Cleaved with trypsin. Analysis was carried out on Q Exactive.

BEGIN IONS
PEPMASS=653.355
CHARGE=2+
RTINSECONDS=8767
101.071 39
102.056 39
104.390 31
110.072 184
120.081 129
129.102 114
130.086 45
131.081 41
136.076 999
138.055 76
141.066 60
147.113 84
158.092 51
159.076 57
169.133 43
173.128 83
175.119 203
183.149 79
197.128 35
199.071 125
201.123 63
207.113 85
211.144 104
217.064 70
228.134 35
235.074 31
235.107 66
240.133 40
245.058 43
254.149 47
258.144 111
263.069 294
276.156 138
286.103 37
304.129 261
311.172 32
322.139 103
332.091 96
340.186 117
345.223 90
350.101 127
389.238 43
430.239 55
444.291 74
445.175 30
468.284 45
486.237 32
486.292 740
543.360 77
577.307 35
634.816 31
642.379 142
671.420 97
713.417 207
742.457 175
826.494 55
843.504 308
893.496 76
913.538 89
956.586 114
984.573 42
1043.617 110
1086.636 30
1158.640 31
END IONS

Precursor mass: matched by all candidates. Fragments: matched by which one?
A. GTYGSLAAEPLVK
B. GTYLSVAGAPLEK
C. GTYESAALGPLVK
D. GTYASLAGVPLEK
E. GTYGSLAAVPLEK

Best fit: D

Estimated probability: 99%
Peaks accounted for:
136.08  immonium Y
486.29  y4
304.13  b3-H2O
713.42  y7
642.38  y6
276.16  y2
340.19  internal-PLE
129.10  y1-H2O
258.14  y2-H2O
211.14  internal-PL
322.14  b3
913.54  y9
207.11  internal-YA-CO
147.11  y1
173.13  internal-SL-CO
183.15  internal-PL-CO
235.11  internal-YA
201.12  internal-SL
141.07  b2-H2O
159.08  b2
826.49  y8
254.15  internal-GVP
130.09  y1-NH3
468.28  y4-H2O
169.13  internal-VP-CO
389.24  y3
984.57  y10
131.08  a2
102.06  immonium E
228.13  internal-AGV
197.13  internal-VP